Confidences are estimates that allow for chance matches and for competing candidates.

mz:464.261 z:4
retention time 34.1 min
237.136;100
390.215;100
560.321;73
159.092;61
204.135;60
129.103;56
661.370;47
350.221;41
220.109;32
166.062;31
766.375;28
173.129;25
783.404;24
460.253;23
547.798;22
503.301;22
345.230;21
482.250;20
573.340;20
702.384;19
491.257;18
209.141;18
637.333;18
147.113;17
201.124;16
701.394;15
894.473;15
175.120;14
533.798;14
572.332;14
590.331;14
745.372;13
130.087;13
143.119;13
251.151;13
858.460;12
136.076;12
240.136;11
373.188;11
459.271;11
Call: VHLTGEEKSLVTGLWGK
Confidence in the match: very high, 99%
Other candidates: none in contention
Cleavages seen: 14 of 16 | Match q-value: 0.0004 | Residues the ladder does not order: V1-H2, G5-E6
Peaks accounted for:
129.10	y(1)-H2O
130.09	y(1)-NH3
147.11	y(1)
159.09	immonium W
173.13	SL-CO internal
201.12	SL internal
204.14	y(2)
209.14	a(2)
237.14	b(2)
251.15	HL internal
350.22	b(3)
373.19	y(3)-NH3
390.22	y(3)
482.25	b(9)-H2O(2+)
491.26	b(9)(2+)
503.30	y(4)
547.80	b(10)(2+)
560.32	y(5)
637.33	b(6)
661.37	y(6)
702.38	y(13)(2+)
766.38	b(7)
894.47	b(8)

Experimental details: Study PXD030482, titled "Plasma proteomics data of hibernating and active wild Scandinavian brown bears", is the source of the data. Origin (species): Ursus arctos arctos. The sample: material: blood plasma (EDTA); extract: 50K MWCO filter permeate. The sample was digested using trypsin. The peptide ions were fragmented by HCD; the mass spectrometer was Q Exactive HF.